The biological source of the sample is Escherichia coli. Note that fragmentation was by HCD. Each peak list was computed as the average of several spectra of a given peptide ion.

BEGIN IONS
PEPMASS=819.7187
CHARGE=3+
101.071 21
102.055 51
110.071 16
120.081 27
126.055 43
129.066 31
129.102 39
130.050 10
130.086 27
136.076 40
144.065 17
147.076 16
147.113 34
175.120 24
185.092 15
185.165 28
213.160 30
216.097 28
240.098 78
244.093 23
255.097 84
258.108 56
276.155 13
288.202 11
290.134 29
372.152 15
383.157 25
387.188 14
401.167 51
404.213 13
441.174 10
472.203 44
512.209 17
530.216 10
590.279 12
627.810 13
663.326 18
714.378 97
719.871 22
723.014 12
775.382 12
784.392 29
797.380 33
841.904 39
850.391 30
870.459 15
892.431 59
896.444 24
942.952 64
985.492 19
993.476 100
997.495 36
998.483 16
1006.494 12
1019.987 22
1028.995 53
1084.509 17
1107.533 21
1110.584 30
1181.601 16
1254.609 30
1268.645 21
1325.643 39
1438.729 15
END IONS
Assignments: 993.476 [y17(2+)], 255.097 [b2-H2O], 240.098 [EQ-H2O internal], 942.952 [y16(2+)], 892.431 [y15(2+)], 258.108 [EQ internal], 1028.995 [y18(2+)], 102.055 [imm. E], 401.167 [b3], 472.203 [b4], 136.076 [imm. Y], 129.102 [y1-H2O], 1325.643 [y11], 841.904 [y14(2+)], 147.113 [y1], 850.391 [y7], 1254.609 [y10], 784.392 [y13(2+)], 120.081 [imm. F], 130.086 [y1-NH3], 383.157 [b3-H2O], 1019.987 [y18-H2O(2+)], 719.871 [y12(2+)], 101.071 [imm. Q], 1107.533 [y9], 663.326 [y11(2+)], 1084.509 [y19-NH3(2+)], 144.065 [b1], 1438.729 [y12], 387.188 [y3-NH3], 404.213 [y3], 627.810 [y10(2+)], 276.155 [y2], 590.279 [y5], 775.382 [y13-H2O(2+)], 1006.494 [y8]
Candidates, best first:
1. [Acetyl]-TEQATTTDELAFTRPYGEQEK	0.99
Chemical formula: C105H161N27O41; Intensity explained: 65%; Protein: Malate synthase A (aceB, P08997); Location: 2-22; Species: Escherichia coli; Stretches of unproven order: E2-Q3, P15-Y16, G17-E18